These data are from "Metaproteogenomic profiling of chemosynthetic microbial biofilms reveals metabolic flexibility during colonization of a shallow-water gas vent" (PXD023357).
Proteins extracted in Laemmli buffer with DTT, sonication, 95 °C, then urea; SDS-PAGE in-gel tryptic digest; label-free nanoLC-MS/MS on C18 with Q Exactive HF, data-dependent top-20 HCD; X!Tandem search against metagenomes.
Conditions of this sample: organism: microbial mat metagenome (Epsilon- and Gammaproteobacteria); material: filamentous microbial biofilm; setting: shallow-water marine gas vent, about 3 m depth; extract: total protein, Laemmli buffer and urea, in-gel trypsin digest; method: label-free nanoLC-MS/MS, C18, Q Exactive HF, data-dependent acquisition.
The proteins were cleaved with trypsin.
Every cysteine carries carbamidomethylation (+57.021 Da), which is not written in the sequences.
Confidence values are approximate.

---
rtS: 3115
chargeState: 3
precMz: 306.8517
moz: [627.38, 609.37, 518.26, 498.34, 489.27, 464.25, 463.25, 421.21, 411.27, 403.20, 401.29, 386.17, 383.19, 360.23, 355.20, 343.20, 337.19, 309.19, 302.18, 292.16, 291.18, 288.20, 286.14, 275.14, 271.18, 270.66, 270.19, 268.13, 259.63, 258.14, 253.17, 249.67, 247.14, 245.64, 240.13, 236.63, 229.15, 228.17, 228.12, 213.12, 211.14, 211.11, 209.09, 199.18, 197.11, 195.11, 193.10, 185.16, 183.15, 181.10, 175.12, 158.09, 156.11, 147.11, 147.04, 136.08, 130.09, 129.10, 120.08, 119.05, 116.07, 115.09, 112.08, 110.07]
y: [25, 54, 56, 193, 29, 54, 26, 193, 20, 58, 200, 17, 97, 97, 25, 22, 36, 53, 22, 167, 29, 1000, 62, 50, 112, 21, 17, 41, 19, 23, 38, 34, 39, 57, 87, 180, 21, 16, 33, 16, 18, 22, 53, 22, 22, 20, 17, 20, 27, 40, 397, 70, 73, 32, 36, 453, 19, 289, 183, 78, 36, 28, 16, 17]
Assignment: YKEPLLR
Chance of being right: 99%
Lower-ranked matches: none close
Modified residues: none
Calculated monoisotopic mass: 917.5335 Da
Precursor error: -0.2 ppm
Explained intensity: 63%
Bonds covered: 5 of 6
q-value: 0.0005
Annotation: 288.20 -> y2; 136.08 -> imm(Y); 175.12 -> y1; 401.29 -> y3; 421.21 -> b3; 498.34 -> y4; 292.16 -> b2; 271.18 -> y2-NH3; 240.13 -> KE-H2O internal; 158.09 -> y1-NH3; 403.20 -> b3-H2O; 518.26 -> b4; 609.37 -> y5-H2O; 275.14 -> b2-NH3; 337.19 -> KEP-H2O internal; 249.67 -> y4 2+; 183.15 -> PL-CO internal; 355.20 -> KEP internal; 627.38 -> y5; 258.14 -> KE internal; 211.11 -> b3 2+; 259.63 -> b4 2+; 211.14 -> PL internal; 270.19 -> y2-H2O